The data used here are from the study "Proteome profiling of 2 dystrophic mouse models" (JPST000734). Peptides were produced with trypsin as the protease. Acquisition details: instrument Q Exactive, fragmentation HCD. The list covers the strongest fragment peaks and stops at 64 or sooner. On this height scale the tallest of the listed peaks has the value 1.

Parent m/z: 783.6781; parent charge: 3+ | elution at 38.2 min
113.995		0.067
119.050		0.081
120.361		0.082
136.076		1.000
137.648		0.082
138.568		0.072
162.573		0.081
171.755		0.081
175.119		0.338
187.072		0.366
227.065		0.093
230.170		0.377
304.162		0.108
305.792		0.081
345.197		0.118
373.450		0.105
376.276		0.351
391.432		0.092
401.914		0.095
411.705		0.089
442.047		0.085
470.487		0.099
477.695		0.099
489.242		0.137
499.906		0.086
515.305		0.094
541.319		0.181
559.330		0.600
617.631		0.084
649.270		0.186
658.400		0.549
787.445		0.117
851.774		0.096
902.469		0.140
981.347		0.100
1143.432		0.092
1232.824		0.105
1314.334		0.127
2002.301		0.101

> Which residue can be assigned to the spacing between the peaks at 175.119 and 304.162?
That is a gap of 129.043, so it matches glutamate (E) (residue mass 129.043).

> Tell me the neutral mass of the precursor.
With 1.00728 as the proton mass, (m/z − 1.00728) × 3 = 2348.012 Da.

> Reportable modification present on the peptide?
Yes. What should be reported: a TMT 6/10/11-plex tag on the N-terminus, carbamidomethylation on C12 and carbamidomethylation on C14.

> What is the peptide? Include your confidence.
(+229.16)-DLTVEDTGEYSC(+57.02)TC(+57.02)GQER - 99%

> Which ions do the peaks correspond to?
175.119 y1+, 304.162 y2+, 489.242 y4+, 649.270 y5+, 345.197 b1+, 559.330 b3+, 658.400 b4+, 787.445 b5+, 902.469 b6+, 1143.432 y9-NH3+, 541.319 b3-H2O+, 187.072 GE internal, 136.076 imm(Y), 230.170 whole tag

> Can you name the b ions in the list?
b1, b3, b4, b5 and b6.

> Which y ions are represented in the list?
y1, y2, y4 and y5.